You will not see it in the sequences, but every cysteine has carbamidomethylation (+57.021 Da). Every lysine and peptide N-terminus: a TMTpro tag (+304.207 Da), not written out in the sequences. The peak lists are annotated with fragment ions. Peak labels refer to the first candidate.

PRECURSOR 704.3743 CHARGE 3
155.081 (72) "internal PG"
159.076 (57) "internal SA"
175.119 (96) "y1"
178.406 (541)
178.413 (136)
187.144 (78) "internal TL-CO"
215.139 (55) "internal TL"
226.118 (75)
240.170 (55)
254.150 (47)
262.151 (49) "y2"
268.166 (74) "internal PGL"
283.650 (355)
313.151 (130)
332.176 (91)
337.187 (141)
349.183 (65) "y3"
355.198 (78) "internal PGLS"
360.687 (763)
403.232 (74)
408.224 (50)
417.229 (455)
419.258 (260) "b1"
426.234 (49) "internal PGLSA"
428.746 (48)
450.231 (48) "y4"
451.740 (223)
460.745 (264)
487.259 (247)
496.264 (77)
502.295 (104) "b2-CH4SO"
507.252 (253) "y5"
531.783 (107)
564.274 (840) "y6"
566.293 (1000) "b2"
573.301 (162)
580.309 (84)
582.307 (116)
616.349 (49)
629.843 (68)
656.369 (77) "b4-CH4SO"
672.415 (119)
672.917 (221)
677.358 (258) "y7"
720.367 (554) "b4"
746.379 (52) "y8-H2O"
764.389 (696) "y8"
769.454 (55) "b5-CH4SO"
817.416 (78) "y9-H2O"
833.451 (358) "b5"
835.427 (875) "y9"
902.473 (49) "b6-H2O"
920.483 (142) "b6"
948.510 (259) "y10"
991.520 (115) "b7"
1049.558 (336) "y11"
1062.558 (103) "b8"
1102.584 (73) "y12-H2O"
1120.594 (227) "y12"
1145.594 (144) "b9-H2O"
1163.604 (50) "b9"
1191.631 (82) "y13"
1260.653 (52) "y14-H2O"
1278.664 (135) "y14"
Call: NM[Oxidation]PGLSAATLASLGGTSSR (prob. 0.99)
Monoisotopic mass: 2110.1013 Da
Precursor mass error: -0.1 ppm
Protein: Leucine-rich repeat flightless-interacting protein 1 (LRRFIP1, Q32MZ4)
Position in protein: 99-117
Species: Homo sapiens
Precursor neutral mass: 2110.101 Da
Residues the ladder does not order: P3-G4

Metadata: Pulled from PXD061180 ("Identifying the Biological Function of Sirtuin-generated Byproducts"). The sample was sourced from Homo sapiens. Conditions of this sample: strain: HCT116; material: cell lysate; extract: soluble fraction after 48-58 °C heat gradient; multiplexed treatments: water control, O-acetyl-ADP-ribose, ADP-ribose, nicotinamide, NAD, AMP (1 mM each). Proteolysis: trypsin. MS2 spectra: HCD, acquired on Orbitrap Fusion Lumos.